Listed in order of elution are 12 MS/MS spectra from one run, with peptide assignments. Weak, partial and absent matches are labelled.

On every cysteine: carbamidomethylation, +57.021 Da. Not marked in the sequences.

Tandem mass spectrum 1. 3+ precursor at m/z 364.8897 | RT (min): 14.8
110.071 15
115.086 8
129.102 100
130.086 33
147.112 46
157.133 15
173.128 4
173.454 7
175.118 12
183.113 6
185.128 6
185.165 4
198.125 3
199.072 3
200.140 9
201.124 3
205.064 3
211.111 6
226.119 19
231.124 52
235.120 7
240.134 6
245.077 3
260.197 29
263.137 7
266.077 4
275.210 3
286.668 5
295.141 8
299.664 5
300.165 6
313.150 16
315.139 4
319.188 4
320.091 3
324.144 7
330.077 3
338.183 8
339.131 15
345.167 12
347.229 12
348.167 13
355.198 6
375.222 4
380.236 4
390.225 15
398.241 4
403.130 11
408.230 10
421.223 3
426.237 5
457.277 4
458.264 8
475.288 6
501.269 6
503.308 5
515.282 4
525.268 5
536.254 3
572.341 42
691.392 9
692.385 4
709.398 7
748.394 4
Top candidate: LAAKHPQSIK [0.99]
Neutral mass: 1091.647 Da
Peaks accounted for: 129.102 = y1-H2O; 147.112 = y1; 572.341 = y5; 130.086 = y1-NH3; 260.197 = y2; 313.150 = int(PQS); 110.071 = immonium H; 157.133 = a2; 347.229 = y3; 408.230 = b8-H2O(2+); 691.392 = y6-H2O; 295.141 = int(PQS-H2O); 458.264 = y4-NH3; 709.398 = y6; 355.198 = y6(2+); 475.288 = y4; 185.128 = b2; 503.308 = b5-H2O; 426.237 = int(PQSI); 286.668 = y5(2+); 457.277 = y4-H2O

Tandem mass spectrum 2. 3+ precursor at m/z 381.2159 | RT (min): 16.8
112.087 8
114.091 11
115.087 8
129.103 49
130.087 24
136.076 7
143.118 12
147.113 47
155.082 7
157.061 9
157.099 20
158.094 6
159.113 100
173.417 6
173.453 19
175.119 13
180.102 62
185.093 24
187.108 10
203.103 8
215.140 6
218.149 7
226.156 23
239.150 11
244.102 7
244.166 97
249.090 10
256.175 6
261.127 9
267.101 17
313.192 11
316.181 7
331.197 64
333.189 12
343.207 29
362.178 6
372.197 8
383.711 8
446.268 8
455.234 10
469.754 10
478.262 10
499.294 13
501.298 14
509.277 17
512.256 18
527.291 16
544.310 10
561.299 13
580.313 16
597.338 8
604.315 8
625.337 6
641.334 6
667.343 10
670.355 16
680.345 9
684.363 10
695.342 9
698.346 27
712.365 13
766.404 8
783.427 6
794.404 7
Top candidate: SVRPSNGISPK [0.99]
Neutral mass: 1140.626 Da
Peaks accounted for: 159.113 = a2; 244.166 = y2; 331.197 = y3; 129.103 = y1-H2O; 147.113 = y1; 343.207 = b3; 698.346 = b7; 185.093 = int(PS); 130.087 = y1-NH3; 226.156 = y2-H2O; 157.099 = y3-H2O(2+); 509.277 = b5-H2O; 527.291 = b5; 501.298 = y5; 499.294 = a5; 313.192 = y3-H2O; 478.262 = y9(2+); 455.234 = int(RPSN); 684.363 = y7-H2O; 187.108 = b2; 469.754 = y9-NH3(2+); 680.345 = b7-H2O; 112.087 = immonium R-NH3; 597.338 = y6-H2O; 794.404 = b8-NH3; 256.175 = int(VR); 641.334 = b6

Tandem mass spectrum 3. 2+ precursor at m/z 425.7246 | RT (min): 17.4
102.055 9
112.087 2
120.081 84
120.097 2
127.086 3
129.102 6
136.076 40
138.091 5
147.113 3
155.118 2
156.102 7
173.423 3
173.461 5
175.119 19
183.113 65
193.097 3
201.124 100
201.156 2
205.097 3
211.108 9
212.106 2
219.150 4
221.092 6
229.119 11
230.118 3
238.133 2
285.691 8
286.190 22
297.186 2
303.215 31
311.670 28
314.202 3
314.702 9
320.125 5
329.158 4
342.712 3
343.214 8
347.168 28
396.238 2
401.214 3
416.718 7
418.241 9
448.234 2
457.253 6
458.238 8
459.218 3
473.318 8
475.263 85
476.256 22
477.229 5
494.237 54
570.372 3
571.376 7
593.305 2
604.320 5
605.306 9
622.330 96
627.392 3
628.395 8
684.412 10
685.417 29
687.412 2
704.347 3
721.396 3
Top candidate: EVFGDRK [0.99]
Neutral mass: 849.435 Da
Peaks accounted for: 201.124 = a2; 622.330 = y5; 475.263 = y4; 120.081 = immonium F; 303.215 = y2; 311.670 = y5(2+); 286.190 = y2-NH3; 229.119 = b2; 605.306 = y5-NH3; 102.055 = a1; 211.108 = b2-H2O; 418.241 = y3; 458.238 = y4-NH3; 416.718 = precursor-H2O(2+); 129.102 = y1-H2O; 457.253 = y4-H2O; 604.320 = y5-H2O; 320.125 = int(FGD); 329.158 = int(GDR); 147.113 = y1; 401.214 = y3-NH3; 205.097 = int(FG); 721.396 = y6; 238.133 = y4(2+); 112.087 = immonium R-NH3
Probable second peptide in the scan: YGGPGLKR [z=2] - 175.119 = y1; 221.092 = b2; 473.318 = y4; 570.372 = y5; 627.392 = y6; 684.412 = y7

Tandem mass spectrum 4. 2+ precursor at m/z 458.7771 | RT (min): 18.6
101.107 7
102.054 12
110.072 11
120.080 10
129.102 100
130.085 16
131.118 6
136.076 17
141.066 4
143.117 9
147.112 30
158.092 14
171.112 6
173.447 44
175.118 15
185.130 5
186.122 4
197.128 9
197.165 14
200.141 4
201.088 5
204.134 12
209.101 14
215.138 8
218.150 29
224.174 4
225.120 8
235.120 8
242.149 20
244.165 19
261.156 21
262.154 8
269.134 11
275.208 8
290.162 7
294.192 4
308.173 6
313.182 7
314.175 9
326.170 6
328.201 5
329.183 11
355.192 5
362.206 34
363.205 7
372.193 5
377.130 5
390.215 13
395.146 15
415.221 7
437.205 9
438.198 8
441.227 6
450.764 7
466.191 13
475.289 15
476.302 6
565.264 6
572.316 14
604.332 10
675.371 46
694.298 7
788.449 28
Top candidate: KLAEITGGK [0.99]
Neutral mass: 915.540 Da
Peaks accounted for: 129.102 = y1-H2O; 675.371 = y7; 362.206 = y4; 147.112 = y1; 788.449 = y8; 261.156 = y3; 130.085 = y1-NH3; 475.289 = y5; 204.134 = y2; 102.054 = immonium E; 329.183 = y7-H2O(2+); 604.332 = y6; 314.175 = int(LAE); 101.107 = a1; 415.221 = int(AEIT); 224.174 = b2-H2O; 186.122 = y2-H2O

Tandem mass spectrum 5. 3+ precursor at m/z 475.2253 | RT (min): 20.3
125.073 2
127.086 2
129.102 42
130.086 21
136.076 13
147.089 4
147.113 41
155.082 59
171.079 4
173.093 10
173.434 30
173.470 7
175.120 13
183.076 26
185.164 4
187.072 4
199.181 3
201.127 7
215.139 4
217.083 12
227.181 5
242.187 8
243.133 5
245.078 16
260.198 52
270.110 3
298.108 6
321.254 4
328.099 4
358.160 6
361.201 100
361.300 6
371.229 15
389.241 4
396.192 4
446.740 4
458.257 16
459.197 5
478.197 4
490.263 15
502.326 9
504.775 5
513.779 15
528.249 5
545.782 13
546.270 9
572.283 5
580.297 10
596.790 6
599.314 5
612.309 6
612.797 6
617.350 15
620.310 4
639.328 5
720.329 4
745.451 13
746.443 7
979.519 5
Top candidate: EADESM(+15.99)KDIELK [0.99]
Neutral mass: 1422.654 Da
Peaks accounted for: 260.198 = y2; 129.102 = y1-H2O; 147.113 = y1; 183.076 = b2-H2O; 130.086 = y1-NH3; 490.263 = y8(2+); 617.350 = y5; 371.229 = y3-H2O; 545.782 = y9-H2O(2+); 745.451 = y6; 173.093 = a2; 502.326 = y4; 546.270 = y9-NH3(2+); 242.187 = y2-H2O; 298.108 = b3-H2O; 358.160 = int(DIE); 979.519 = y8; 478.197 = int(SM(+15.99)KD); 389.241 = y3

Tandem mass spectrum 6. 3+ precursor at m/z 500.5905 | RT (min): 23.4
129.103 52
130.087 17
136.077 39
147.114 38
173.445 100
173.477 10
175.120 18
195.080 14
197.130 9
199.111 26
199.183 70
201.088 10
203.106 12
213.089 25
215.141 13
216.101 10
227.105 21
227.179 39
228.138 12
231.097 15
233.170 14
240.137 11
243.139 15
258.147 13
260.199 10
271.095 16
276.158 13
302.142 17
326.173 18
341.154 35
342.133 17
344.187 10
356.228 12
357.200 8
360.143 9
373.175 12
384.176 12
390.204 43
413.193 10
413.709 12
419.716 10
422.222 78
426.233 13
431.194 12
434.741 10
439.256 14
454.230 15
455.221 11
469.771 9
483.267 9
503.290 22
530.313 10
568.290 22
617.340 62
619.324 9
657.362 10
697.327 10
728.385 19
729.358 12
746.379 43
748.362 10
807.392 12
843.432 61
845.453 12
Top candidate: LIETEAPENINEK [0.99]
Neutral mass: 1498.750 Da
Peaks accounted for: 422.222 = y7(2+); 199.183 = a2; 617.340 = y5; 843.432 = y7; 129.103 = y1-H2O; 390.204 = y3; 746.379 = y6; 227.179 = b2; 147.114 = y1; 503.290 = y4; 326.173 = int(IET-H2O); 130.087 = y1-NH3; 342.133 = int(ETE-H2O); 439.256 = b4-H2O; 258.147 = y2-H2O; 276.158 = y2; 729.358 = y6-NH3; 413.709 = y7-NH3(2+); 373.175 = y3-NH3; 344.187 = int(IET); 697.327 = int(PENINE); 360.143 = int(ETE)

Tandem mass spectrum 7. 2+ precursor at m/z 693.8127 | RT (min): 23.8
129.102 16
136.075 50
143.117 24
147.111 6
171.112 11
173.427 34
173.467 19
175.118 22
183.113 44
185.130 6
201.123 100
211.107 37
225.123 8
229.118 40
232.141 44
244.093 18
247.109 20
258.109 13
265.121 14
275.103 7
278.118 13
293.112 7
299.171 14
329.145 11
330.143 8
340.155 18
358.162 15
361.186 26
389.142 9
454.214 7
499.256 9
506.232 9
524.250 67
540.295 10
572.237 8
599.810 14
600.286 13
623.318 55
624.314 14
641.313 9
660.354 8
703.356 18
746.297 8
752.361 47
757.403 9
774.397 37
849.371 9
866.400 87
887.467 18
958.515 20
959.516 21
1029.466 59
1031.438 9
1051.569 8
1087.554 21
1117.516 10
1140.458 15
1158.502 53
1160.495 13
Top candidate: EVEYNEVYEGR [0.99]
Neutral mass: 1385.611 Da
Peaks accounted for: 201.123 = a2; 866.400 = y7; 524.250 = y4; 1029.466 = y8; 623.318 = y5; 1158.502 = y9; 136.075 = immonium Y; 752.361 = y6; 232.141 = y2; 229.118 = b2; 211.107 = b2-H2O; 361.186 = y3; 175.118 = y1; 340.155 = b3-H2O; 244.093 = int(NE); 358.162 = b3; 265.121 = int(EY-CO); 849.371 = y7-NH3; 506.232 = y4-H2O; 746.297 = b6-H2O; 293.112 = int(EY); 275.103 = int(EY-H2O)

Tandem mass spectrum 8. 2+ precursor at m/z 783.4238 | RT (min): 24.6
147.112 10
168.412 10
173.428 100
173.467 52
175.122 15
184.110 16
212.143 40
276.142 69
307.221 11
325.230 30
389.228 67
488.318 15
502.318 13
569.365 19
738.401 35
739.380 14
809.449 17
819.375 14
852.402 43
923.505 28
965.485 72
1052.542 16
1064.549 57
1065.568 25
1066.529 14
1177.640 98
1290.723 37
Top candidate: M(+15.99)KILVINCGSSSLK [0.90]
Neutral mass: 1564.833 Da
Peaks accounted for: 1177.640 = y11; 965.485 = y9; 276.142 = b2; 389.228 = b3; 1064.549 = y10; 852.402 = y8; 212.143 = b2-CH4SO; 1290.723 = y12; 325.230 = b3-CH4SO; 502.318 = b4; 147.112 = y1

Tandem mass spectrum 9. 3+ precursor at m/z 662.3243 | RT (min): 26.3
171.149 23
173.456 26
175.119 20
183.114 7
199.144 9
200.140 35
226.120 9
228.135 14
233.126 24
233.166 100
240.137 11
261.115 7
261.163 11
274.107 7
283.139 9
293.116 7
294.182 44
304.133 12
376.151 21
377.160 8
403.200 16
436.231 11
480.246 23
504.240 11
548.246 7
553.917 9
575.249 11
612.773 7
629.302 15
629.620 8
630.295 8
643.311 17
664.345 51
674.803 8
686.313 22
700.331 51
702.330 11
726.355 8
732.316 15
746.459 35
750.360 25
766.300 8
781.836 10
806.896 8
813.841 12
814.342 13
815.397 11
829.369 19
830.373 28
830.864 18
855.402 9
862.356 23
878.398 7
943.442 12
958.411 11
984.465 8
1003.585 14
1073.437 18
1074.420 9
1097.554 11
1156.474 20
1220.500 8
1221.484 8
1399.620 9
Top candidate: VGDTLKFEVNCEDFRR [0.90]
Neutral mass: 1983.951 Da
Peaks accounted for: 750.360 = y11(2+); 686.313 = y10(2+); 175.119 = y1; 629.302 = y15(3+); 943.442 = y15(2+); 806.896 = y12(2+); 548.246 = y8(2+); 612.773 = y9(2+)
Probable second peptide in the scan: FIPYDKM(+15.99)DEEGYGEFK [z=3] - 294.182 = y2; 480.246 = y4; 643.311 = y5; 700.331 = y6; 829.369 = y7; 958.411 = y8; 1073.437 = y9

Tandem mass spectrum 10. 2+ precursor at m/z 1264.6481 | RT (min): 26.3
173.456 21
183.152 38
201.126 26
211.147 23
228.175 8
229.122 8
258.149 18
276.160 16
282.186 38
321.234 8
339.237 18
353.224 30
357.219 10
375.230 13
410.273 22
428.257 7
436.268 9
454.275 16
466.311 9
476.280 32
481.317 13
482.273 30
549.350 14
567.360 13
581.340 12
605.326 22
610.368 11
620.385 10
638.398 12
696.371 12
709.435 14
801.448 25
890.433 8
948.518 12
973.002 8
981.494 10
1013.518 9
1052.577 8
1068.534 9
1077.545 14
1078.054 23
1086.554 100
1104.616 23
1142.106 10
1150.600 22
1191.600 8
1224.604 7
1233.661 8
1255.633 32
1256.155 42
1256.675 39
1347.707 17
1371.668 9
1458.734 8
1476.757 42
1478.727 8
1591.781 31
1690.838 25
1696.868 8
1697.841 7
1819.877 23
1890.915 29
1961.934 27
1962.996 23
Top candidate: EVKPIAAEVDENERFPVETVEK [0.99]
Neutral mass: 2527.282 Da
Peaks accounted for: 1086.554 = y19(2+); 1256.155 = precursor-NH3(2+); 1476.757 = y12; 183.152 = int(PI-CO); 282.186 = int(PIA); 476.280 = y4; 1591.781 = y13; 353.224 = int(PIAA); 1890.915 = y16; 201.126 = a2; 801.448 = y7; 1690.838 = y14; 211.147 = int(PI); 1078.054 = y19-NH3(2+); 1819.877 = y15; 1104.616 = y9; 1150.600 = y20(2+); 605.326 = y5; 258.149 = y2-H2O; 1347.707 = y11; 276.160 = y2; 454.275 = b4; 1077.545 = b19(2+); 709.435 = b7; 549.350 = b5-H2O; 567.360 = b5; 375.230 = y3; 948.518 = y8; 638.398 = b6; 581.340 = int(PIAAEV); 357.219 = b3; 1142.106 = y20-NH3(2+); 981.494 = y17(2+); 620.385 = b6-H2O; 436.268 = b4-H2O; 1068.534 = b19-H2O(2+); 1233.661 = y10; 1052.577 = b10; 228.175 = int(VK); 1458.734 = y12-H2O; 1191.600 = b21(2+); 229.122 = b2

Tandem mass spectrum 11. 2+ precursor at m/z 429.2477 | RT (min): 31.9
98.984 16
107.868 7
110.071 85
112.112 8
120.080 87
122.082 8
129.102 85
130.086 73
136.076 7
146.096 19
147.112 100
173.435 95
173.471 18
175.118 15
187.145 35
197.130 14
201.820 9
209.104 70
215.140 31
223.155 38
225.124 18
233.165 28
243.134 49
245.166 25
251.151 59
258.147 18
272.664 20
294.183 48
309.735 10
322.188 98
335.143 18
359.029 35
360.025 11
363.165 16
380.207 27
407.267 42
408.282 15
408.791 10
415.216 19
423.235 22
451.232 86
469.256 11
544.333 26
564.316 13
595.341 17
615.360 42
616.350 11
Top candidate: IEALHFK [0.65]; or IEAHLFK [0.15]
The peaks leave doubt about the order of one residue pair.
Neutral mass: 856.481 Da
Peaks accounted for, assuming the first: 147.112 = y1; 322.188 = int(ALH); 120.080 = immonium F; 451.232 = int(EALH); 129.102 = y1-H2O; 110.071 = immonium H; 130.086 = y1-NH3; 243.134 = b2; 294.183 = y2; 615.360 = y5; 215.140 = a2; 544.333 = y4; 272.664 = y4(2+); 225.124 = b2-H2O; 564.316 = b5; 469.256 = int(ALHF)

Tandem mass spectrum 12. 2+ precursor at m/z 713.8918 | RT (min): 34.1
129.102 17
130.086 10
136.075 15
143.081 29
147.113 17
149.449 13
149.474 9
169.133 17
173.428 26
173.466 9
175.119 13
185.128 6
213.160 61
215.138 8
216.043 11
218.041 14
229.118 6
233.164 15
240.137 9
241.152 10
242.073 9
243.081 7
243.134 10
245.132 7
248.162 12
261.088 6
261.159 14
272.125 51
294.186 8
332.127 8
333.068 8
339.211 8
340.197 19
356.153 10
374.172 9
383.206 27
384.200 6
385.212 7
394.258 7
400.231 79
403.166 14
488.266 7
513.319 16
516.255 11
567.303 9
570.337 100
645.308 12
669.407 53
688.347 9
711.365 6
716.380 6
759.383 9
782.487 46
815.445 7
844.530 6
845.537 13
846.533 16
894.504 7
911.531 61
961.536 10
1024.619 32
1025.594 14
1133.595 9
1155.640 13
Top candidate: AAEMLELVGIPGAR [0.99]
Neutral mass: 1425.769 Da
Peaks accounted for: 570.337 = y6; 400.231 = y4; 911.531 = y9; 213.160 = int(LV); 669.407 = y7; 272.125 = b3; 782.487 = y8; 1024.619 = y10; 143.081 = b2; 383.206 = y4-NH3; 513.319 = y5; 403.166 = b4; 175.119 = y1; 516.255 = b5; 243.134 = int(LE); 215.138 = int(LE-CO); 332.127 = int(AEM); 245.132 = int(ML); 894.504 = y9-NH3

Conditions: Sample species: Fusobacterium nucleatum subsp. nucleatum ATCC 23726. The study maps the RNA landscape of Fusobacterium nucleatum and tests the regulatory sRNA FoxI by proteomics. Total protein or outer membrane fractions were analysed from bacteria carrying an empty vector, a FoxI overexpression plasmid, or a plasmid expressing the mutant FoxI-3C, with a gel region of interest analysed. Proteins alkylated, acetone precipitated and trypsin digested; peptides desalted and analysed by nano LC-MS/MS on an Orbitrap Fusion with PicoView ion source. Enzyme used for proteolysis: trypsin. The peptide ions were fragmented by HCD; the mass spectrometer was Orbitrap Fusion.